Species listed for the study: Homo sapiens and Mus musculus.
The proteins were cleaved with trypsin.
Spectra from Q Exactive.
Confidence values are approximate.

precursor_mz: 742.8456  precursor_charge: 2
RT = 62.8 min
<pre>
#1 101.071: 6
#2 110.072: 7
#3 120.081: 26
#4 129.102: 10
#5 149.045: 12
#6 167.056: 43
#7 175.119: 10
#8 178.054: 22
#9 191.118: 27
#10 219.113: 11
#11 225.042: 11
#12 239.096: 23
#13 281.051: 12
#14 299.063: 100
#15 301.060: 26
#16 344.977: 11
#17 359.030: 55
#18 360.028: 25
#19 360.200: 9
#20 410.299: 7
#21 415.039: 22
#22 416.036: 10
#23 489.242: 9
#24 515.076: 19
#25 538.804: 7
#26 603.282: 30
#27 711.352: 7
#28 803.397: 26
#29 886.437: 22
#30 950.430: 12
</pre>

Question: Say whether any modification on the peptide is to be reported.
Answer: Yes, modified as follows: oxidation on M6.

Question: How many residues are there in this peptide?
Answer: 13 residues.

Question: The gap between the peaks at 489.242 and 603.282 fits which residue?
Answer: The separation is 114.040, consistent with asparagine (N) at residue mass 114.043.

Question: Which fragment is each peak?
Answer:
ion	m/z
y1	175.119
y3	360.200
y4	489.242
y5	603.282
y7	803.397
y8	950.430
b2	219.113
y8-64	886.437
a2	191.118
imm. Q	101.071
imm. F	120.081

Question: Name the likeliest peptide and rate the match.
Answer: AFSTQM[Oxidation]SINEGQR - 0.99

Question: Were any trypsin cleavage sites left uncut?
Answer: No, none.

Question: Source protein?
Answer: Titin (TTN, Q8WZ42, Homo sapiens), residues 33970 to 33982.

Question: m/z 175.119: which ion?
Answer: m/z 175.119 is labelled y1, which refers to the last residue (R), charge 1+.